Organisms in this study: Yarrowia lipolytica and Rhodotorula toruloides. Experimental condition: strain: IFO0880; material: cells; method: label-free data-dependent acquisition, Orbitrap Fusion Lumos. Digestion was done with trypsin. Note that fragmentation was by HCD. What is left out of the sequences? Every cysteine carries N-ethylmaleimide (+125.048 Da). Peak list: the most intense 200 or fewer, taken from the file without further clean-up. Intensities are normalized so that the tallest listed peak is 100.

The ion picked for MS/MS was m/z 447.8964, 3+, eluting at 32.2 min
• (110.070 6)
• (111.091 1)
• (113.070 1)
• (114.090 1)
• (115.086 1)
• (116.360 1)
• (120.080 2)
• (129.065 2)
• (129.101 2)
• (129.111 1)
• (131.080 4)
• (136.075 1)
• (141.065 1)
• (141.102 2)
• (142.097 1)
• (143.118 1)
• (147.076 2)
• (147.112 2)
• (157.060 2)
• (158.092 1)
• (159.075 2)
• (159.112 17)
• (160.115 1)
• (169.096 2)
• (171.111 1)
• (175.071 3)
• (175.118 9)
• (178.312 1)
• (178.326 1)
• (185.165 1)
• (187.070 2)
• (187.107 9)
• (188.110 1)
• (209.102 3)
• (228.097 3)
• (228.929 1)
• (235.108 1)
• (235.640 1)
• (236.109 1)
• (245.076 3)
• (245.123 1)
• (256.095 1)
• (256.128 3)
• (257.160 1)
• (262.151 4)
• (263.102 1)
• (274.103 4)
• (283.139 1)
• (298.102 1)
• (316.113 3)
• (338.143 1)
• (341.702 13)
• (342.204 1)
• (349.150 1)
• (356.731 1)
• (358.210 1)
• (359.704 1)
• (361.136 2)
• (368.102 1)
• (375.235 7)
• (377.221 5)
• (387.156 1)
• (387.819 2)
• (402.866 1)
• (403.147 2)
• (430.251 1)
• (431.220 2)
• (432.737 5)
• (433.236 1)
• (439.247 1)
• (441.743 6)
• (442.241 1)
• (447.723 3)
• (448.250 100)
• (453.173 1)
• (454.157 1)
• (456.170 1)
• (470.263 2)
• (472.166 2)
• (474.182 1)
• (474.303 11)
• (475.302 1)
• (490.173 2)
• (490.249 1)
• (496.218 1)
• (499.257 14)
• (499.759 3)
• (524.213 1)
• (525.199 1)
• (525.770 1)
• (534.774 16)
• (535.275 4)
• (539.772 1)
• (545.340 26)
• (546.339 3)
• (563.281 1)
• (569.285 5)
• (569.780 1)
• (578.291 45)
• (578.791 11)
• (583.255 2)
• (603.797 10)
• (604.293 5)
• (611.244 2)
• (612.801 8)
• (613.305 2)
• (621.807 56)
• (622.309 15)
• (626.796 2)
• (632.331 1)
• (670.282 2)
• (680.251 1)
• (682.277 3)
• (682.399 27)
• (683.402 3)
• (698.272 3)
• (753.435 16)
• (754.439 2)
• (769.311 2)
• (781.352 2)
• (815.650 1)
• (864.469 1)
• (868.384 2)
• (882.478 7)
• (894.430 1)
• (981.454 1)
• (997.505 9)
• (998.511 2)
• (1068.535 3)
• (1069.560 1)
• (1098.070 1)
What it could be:
#1 VSSADEAHAVLSR (99%)
Molecular formula: C55H92N18O21
Error: -0.8 ppm
Intensity explained: 68%
Cleavages seen: 12 of 12
Protein: BY PROTMAP: gi|472581915|gb|EMS19623.1| kinesin family member 20/23 [Rhodosporidium toruloides NP11] gi|647394960|emb|CDR36196.1| RHTO0S01e16358g1_1 [Rhodosporidium toruloides] (FGENESH: predicted gene_1.748, A0A0K3C8F1)
Neutral mass: 1340.667 Da
Order taken from the database: none
Peak assignments: 110.070: imm H, 131.080: SA-CO internal, 141.065: SA-H2O internal, 143.118: AV-CO internal, 147.076: SS-CO internal, 157.060: SS-H2O internal, 158.092: y1-NH3+, 159.075: SA internal, 159.112: a2+, 160.115: a2+ isotope, 169.096: b2-H2O+, 171.111: AV internal, 175.071: SS internal, 175.118: y1+, 187.070: AD internal, 187.107: b2+, 188.110: b2+ isotope, 209.102: AH internal, 245.076: DE internal, 245.123: y2-NH3+, 256.128: b3-H2O+, 262.151: y2+, 274.103: SAD internal, 298.102: ADE-H2O internal, 316.113: ADE internal, 338.143: EAH internal, 341.702: y6++, 342.204: y6++ isotope, 358.210: y3-NH3+, 361.136: SSAD internal, 375.235: y3+, 377.221: y7++, 403.147: SADE internal, 432.737: y8-H2O++, 433.236: y8-H2O++ isotope, 441.743: y8++, 442.241: y8++ isotope, 453.173: DEAH internal, 474.303: y4+, 490.249: y9-H2O++, 499.257: y9++, 499.759: y9++ isotope, 525.770: y10-H2O++, 534.774: y10++, 535.275: y10++ isotope, 545.340: y5+, 546.339: y5+ isotope, 569.285: y11-H2O++, 578.291: y11++, 578.791: y11++ isotope, 612.801: y12-H2O++, 613.305: y12-H2O++ isotope, 621.807: y12++, 622.309: y12++ isotope, 682.399: y6+, 683.402: y6+ isotope, 753.435: y7+, 754.439: y7+ isotope, 864.469: y8-H2O+, 868.384: b9+, 882.478: y8+, 997.505: y9+, 998.511: y9+ isotope, 1068.535: y10+